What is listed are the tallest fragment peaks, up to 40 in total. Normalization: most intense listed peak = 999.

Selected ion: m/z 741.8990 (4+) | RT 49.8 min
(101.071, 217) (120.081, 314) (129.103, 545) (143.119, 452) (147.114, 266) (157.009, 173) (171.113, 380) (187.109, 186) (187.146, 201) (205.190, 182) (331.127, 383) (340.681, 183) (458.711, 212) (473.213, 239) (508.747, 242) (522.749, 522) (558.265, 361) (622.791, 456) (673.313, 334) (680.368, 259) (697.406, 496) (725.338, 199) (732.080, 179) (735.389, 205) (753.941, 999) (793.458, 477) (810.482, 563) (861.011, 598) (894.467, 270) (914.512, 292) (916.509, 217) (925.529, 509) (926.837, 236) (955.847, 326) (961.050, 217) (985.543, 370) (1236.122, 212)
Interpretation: VALGHHADDQAETILFNFLRGTGLAGLK
Probability: 90%
PTMs: none
Theoretical neutral mass: 2963.5617 Da
Mass error: +1.7 ppm
Explained intensity: 64%
Bonds covered: 11 of 27
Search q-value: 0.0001
Source protein: tRNA(Ile)-lysidine synthase (tilS, A0A1M6DXX4)
Interpreted peaks: 147.114 is y1, 697.406 is y13^2+, 753.941 is y14^2+, 810.482 is y15^2+, 861.011 is y16^2+, 925.529 is y17^2+, 961.050 is y18^2+, 894.467 is y25^3+, 955.847 is y27^3+, 171.113 is b2, 458.711 is b9^2+, 522.749 is b10^2+, 558.265 is b11^2+, 622.791 is b12^2+, 673.313 is b13^2+, 129.103 is y1-18, 143.119 is a2, 101.071 is immonium Q, 120.081 is immonium F

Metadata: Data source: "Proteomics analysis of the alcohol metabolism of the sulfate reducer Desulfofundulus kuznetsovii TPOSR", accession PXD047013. Organism: Desulfofundulus sp. TPOSR. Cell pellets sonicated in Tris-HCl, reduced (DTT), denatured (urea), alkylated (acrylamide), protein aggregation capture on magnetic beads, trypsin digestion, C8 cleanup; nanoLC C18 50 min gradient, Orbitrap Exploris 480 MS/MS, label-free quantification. Sample details: strain: TPOSR (DSM 110707); genome: GCF_011393055.1; material: cells; treatment: lactate (20 mM) as electron donor; time: mid-exponential phase. Enzyme used for proteolysis: trypsin. Mass spectrometer: Orbitrap Exploris 480. Fragmentation method: HCD.